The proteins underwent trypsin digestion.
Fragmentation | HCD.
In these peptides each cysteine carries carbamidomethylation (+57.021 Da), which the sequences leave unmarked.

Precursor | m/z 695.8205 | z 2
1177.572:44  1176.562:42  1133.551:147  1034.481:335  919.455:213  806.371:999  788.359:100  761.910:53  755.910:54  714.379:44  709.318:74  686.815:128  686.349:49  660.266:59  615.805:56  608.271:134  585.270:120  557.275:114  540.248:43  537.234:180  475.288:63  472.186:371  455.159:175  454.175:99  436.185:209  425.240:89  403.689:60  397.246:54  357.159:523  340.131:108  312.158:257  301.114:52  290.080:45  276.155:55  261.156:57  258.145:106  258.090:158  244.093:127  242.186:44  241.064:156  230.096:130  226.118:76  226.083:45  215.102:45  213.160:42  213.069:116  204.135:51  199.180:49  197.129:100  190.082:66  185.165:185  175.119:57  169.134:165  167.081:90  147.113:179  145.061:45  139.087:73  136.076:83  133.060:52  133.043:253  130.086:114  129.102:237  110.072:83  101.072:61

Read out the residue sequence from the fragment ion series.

The precursor ion (m/z 695.8205, charge 2+) has a neutral mass of 1389.626 Da.

y series from the C-terminal end, starting value H2O + H+ (19.018):
y1 147.113: +128.095 = K
y2 276.155: +129.042 = E
y3 436.185: +160.030 = C(+57.02)
y4 537.234: +101.049 = T
y5 608.271: +71.037 = A
y6 709.318: +101.047 = T
y7 806.371: +97.053 = P
y8 919.455: +113.084 = L/I
y9 1034.481: +115.026 = D
y10 1133.551: +99.070 = V
From: last y ion; to: whole peptide (MH+); difference: 257.08 = possibly C(+57.02) + P, or E + Q (order not shown)

b series, N-terminal residue first, counted from a proton (1.007):
b2 258.090: +257.083 = possibly C(+57.02) + P, or E + Q (order not shown)
b3 357.159: +99.069 = V
b4 472.186: +115.027 = D
b5 585.270: +113.084 = L/I

Sequence with mass gaps: <gap 257.083>VDLPTATCEK. Read L as L or I.

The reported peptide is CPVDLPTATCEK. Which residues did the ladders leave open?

257.083 = C(cam)P (calculated 257.083)
Whole peptide: calculated 1389.627 Da, measured 1389.626.

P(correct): 99%
Fragment ions: y1-H2O at 129.102, y1-NH3 at 130.086, a1 at 133.043, y1 at 147.113, int PV-CO at 169.134, int PV at 197.129, int VD at 215.102, a2 at 230.096, b2 at 258.090, y2-H2O at 258.145, y2 at 276.155, int CE at 290.080, int PVD at 312.158, b3 at 357.159, y7++ at 403.689, int PVDL at 425.240, y3 at 436.185, b4-H2O at 454.175, b4 at 472.186, y4 at 537.234, a5 at 557.275, b5 at 585.270, y5 at 608.271, y11++ at 615.805, int PTATCE at 660.266, p-H2O++ at 686.815, y6 at 709.318, y7-H2O at 788.359, y7 at 806.371, y8 at 919.455, y9 at 1034.481, y10 at 1133.551